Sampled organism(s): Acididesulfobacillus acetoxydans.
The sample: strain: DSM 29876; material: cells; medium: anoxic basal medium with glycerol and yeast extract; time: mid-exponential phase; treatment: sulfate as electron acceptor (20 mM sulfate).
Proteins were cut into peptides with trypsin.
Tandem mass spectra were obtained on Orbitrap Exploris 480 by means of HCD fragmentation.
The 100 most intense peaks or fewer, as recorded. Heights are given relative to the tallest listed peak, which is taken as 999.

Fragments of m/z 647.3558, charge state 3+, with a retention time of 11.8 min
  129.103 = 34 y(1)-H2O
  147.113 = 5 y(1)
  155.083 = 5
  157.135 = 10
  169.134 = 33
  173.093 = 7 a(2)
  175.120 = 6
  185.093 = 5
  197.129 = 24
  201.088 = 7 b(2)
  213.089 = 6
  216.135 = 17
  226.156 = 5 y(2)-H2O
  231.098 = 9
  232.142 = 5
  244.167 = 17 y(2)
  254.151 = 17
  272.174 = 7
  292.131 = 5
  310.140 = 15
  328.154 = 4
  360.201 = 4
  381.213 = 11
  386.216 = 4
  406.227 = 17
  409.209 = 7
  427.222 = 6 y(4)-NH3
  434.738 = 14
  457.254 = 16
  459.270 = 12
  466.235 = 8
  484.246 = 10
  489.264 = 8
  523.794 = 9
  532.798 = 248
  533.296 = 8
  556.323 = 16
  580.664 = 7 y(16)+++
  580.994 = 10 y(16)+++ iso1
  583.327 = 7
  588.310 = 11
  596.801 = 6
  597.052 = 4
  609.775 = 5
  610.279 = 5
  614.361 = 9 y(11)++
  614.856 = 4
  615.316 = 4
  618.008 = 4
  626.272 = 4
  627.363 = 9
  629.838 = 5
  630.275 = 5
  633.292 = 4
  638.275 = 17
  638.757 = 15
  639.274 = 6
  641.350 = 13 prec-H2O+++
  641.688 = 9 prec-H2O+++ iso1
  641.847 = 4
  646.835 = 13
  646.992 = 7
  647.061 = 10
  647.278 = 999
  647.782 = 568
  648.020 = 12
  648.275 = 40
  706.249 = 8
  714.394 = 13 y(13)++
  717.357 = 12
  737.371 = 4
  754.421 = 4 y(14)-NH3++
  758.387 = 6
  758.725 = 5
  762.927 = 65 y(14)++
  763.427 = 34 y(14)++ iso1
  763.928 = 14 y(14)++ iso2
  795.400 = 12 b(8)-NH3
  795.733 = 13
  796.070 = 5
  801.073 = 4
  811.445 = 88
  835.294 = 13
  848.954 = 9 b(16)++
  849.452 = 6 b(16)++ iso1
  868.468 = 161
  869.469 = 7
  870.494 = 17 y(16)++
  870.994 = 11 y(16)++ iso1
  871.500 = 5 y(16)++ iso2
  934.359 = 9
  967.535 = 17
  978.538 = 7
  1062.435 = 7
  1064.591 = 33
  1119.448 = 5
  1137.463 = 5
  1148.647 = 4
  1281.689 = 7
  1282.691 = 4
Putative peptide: AESKPAEVRESIAKAEPK [high, 90%]
Chemical formula: C83H142N24O29; Theoretical neutral mass: 1939.0375 Da; Bonds covered: 6 of 17; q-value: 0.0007; Observed mass: 1939.046 Da
Further peaks fit a co-eluting peptide: ETPVGPSAVANPR (2+), giving y(1) 175.120 | b(2) 231.098 | y(2) 272.174 | b(3) 328.154 | y(3) 386.216 | y(4) 457.254 | b(5) 484.246 | y(5) 556.323 | y(6) 627.363 | y(8) 811.445 | y(9) 868.468 | y(10) 967.535 | y(11) 1064.591